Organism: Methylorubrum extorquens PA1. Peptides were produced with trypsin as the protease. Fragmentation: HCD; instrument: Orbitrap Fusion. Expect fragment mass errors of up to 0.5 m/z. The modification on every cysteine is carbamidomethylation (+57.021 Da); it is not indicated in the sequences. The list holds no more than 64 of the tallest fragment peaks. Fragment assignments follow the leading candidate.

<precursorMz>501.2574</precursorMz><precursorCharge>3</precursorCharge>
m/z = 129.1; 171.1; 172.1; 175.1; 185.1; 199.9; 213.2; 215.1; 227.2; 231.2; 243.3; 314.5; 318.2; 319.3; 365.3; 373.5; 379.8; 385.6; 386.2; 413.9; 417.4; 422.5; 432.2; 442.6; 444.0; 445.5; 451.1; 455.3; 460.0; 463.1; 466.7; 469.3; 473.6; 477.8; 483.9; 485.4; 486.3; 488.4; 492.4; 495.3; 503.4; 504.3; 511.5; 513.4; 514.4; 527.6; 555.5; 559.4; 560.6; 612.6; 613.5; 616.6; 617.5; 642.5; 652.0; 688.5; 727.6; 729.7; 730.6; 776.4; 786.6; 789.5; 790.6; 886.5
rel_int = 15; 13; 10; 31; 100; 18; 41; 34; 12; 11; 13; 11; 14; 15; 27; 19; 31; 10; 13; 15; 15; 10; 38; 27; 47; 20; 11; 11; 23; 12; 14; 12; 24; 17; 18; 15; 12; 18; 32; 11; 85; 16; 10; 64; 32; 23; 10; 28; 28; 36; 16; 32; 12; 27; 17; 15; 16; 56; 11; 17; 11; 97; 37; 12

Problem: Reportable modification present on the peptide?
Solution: None to report.

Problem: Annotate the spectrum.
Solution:
ion	m/z
y1 +R	175.1
y3 +QE	432.2
y4 +A	503.4
y5 +L	616.6
y6 +C	776.4
b5	513.4
b6 +V	612.6
b8 +NC	886.5
b8^2	444.0
y4-H2O or a5	485.4
y4 M+1	504.3
b6 M+1	613.5
y5 M+1	617.5

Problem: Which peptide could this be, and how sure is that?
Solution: RSPTAVNCLAQER
Confidence in the match: 0.99
Other possibilities: none found

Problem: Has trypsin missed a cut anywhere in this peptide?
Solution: 1 (after R1).